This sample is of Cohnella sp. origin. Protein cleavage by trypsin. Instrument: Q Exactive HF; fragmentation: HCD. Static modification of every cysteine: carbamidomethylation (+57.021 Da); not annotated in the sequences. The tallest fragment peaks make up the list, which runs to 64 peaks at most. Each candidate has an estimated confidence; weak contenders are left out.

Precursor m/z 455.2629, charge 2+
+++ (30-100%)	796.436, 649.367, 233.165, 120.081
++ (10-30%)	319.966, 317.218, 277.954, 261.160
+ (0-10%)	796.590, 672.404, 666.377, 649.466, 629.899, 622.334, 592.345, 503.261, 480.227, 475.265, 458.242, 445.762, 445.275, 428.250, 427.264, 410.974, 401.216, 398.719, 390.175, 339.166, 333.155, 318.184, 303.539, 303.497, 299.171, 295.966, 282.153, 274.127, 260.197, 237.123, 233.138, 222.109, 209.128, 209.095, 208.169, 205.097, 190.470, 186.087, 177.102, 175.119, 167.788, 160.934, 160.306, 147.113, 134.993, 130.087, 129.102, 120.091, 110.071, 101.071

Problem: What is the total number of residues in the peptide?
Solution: Its length is 8 residues.

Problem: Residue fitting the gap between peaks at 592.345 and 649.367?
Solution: The separation is 57.022, consistent with glycine (G) at residue mass 57.021.

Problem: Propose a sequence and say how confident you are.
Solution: LFGFQGLK
Match probability: 99%

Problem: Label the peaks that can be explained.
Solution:
- 101.07: immonium Q
- 120.08: immonium F
- 129.10: y(1)-H2O
- 130.09: y(1)-NH3
- 147.11: y(1)
- 177.10: int FG-CO
- 186.09: int QG
- 205.10: int FG
- 233.17: a(2)
- 260.20: y(2)
- 261.16: b(2)
- 299.17: int QGL
- 317.22: y(3)
- 318.18: b(3)
- 333.16: int GFQ
- 390.18: int GFQG
- 398.72: y(7)++
- 427.26: y(4)-H2O
- 428.25: y(4)-NH3
- 445.28: y(4)
- 480.23: int FGFQ
- 592.35: y(5)
- 649.37: y(6)
- 796.44: y(7)

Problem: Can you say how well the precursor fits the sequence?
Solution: Theoretical m/z 455.2633; mass error -0.8 ppm.

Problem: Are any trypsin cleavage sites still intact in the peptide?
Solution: Missed sites: 0.